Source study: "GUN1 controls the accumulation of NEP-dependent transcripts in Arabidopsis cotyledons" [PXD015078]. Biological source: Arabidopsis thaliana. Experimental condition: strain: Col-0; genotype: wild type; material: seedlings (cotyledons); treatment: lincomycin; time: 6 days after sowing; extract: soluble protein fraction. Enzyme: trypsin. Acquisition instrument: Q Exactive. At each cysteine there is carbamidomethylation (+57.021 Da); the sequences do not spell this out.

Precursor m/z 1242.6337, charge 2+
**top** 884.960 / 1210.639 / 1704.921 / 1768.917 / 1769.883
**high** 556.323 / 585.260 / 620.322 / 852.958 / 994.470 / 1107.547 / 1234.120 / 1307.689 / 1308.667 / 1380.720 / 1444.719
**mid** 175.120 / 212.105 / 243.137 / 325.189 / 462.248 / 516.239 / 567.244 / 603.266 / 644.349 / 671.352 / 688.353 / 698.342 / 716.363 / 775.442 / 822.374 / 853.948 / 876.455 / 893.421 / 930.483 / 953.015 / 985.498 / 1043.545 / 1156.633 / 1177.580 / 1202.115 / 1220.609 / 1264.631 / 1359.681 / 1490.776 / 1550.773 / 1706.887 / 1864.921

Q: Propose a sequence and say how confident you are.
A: {"IESADSIPNLHSIITASDGAM(+15.99)VAR": "near certain"}

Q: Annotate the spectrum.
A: 175.120: y1 | 620.322: y6 | 822.374: y8 | 893.421: y9 | 994.470: y10 | 1107.547: y11 | 1220.609: y12 | 1307.689: y13 | 1444.719: y14 | 1768.917: y17 | 884.960: y17 2+ | 243.137: b2 | 516.239: b5 | 603.266: b6 | 716.363: b7 | 1177.580: b11 | 1264.631: b12 | 1490.776: b14 | 1864.921: b18 | 556.323: y6-CH4SO | 671.352: y7-CH4SO | 1156.633: y12-CH4SO | 1704.921: y17-CH4SO | 852.958: y17-CH4SO 2+ | 876.455: y17-NH3 2+ | 585.260: b6-H2O | 698.342: b7-H2O | 1359.681: b13-H2O | 688.353: a7 | 1210.639: parent-CH4SO 2+ | 1234.120: parent-NH3 2+ | 212.105: internal-PN | 325.189: internal-IPN | 462.248: internal-PNLH

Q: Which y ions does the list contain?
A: y1, y6, y8, y9, y10, y11, y12, y13, y14 and y17.

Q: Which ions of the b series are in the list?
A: b2, b5, b6, b7, b11, b12, b14 and b18.